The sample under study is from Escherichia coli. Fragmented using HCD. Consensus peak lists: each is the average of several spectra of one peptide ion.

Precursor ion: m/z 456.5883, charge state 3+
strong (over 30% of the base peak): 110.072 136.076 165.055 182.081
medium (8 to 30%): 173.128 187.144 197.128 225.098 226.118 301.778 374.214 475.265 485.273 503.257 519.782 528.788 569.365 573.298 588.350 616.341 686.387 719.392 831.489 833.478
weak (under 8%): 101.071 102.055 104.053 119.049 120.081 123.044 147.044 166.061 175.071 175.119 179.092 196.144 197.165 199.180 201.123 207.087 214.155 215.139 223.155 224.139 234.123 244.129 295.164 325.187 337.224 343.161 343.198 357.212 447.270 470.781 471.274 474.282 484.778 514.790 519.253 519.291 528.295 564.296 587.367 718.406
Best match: QLLHLMIHSLY, 0.90
Chemical formula: C64H102N16O15S; Calculated monoisotopic mass: 1366.7431 Da; Cleavages seen: 3 of 10; Species: Escherichia coli; Stretches of unproven order: Q1-I7, H8-S9
Peak annotations:
101.071  a1
104.053  imm. M
110.072  imm. H
136.076  imm. Y
173.128  internal SL-CO
182.081  y1
201.123  internal SL
207.087  internal HS-H2O
214.155  a2
224.139  b2-H2O
225.098  internal HS
295.164  y2
337.224  b3-H2O
474.282  b4-H2O
475.265  b4-NH3
484.778  b8-H2O++
485.273  b8-NH3++
519.253  y4
528.295  b9-H2O++
528.788  b9-NH3++
587.367  b5-H2O
588.350  b5-NH3
718.406  b6-H2O
719.392  b6-NH3
831.489  b7-H2O